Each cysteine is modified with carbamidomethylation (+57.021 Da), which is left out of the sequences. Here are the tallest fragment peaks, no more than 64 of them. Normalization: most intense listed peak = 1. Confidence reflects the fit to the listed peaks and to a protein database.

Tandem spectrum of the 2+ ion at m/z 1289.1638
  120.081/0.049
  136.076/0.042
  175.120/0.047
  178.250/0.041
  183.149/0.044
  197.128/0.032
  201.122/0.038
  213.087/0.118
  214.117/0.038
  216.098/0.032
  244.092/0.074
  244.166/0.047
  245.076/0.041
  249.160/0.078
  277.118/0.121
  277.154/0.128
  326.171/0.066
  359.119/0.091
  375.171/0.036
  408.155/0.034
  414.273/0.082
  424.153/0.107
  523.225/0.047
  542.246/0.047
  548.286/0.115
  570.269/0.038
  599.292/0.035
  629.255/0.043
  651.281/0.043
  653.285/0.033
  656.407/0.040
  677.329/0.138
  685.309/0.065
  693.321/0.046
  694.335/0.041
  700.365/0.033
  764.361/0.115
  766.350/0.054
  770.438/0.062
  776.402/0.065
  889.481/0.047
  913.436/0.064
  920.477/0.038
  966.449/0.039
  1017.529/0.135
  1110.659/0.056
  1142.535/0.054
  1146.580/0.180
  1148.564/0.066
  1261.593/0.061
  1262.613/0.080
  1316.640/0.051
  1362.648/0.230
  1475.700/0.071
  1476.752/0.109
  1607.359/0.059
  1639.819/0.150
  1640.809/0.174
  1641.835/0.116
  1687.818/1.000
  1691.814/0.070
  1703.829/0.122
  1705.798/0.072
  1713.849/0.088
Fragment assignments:
| m/z | ion |
|---|---|
| 277.154 | b2 |
| 1713.849 | y14 |
| 414.273 | y3 |
| 249.160 | a2 |
| 770.438 | y6 |
| 1110.659 | y9 |
| 120.081 | imm F |
| 244.166 | y2 |
| 136.076 | imm Y |
| 656.407 | y5 |
Top hit: LYFEPLTEEDVMNIINLEK(ac)PK (confidence 0.25); alternatively LYFEPLTEEDVMNIINLEKPK(ac) (confidence 0.10)
Same sequence; the site is what is uncertain.
Neutral mass: 2576.313 Da

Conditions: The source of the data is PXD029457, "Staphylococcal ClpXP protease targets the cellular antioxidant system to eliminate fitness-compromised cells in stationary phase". Organism(s): Staphylococcus aureus. Cleaved with trypsin. Mass spectrometer: Orbitrap Fusion Lumos.